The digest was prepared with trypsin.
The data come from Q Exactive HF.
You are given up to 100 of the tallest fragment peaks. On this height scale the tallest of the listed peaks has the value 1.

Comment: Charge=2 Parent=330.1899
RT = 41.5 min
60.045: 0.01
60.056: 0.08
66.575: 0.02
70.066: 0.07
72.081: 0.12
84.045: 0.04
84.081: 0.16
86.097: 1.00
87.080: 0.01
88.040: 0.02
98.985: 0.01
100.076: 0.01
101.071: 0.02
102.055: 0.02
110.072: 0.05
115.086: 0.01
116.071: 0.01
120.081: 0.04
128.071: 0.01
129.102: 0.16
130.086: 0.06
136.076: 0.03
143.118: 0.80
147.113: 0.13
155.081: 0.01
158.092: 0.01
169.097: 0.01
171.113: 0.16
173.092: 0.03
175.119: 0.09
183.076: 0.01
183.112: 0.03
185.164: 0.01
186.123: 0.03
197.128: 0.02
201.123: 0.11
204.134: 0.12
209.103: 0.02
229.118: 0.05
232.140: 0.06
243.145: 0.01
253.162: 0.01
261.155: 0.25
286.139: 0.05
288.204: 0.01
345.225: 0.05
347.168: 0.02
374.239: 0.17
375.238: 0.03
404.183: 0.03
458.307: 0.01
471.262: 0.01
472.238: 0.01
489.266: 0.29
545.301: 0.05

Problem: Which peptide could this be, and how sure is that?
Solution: GLDLGGK
Match confidence: almost certain, 99%
Other candidates: none

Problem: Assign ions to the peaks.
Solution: 84.081 imm(K-NH3), 86.097 imm(L/I), 88.040 imm(D), 129.102 y1-H2O, 130.086 y1-NH3, 143.118 a2, 147.113 y1, 171.113 b2, 186.123 y2-H2O, 201.123 LD-CO internal, 204.134 y2, 229.118 LD internal, 243.145 y3-H2O, 261.155 y3, 286.139 b3, 374.239 y4, 472.238 y5-NH3, 489.266 y5

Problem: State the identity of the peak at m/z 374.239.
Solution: m/z 374.239: y4, the last 4 residues (LGGK), charge 1+.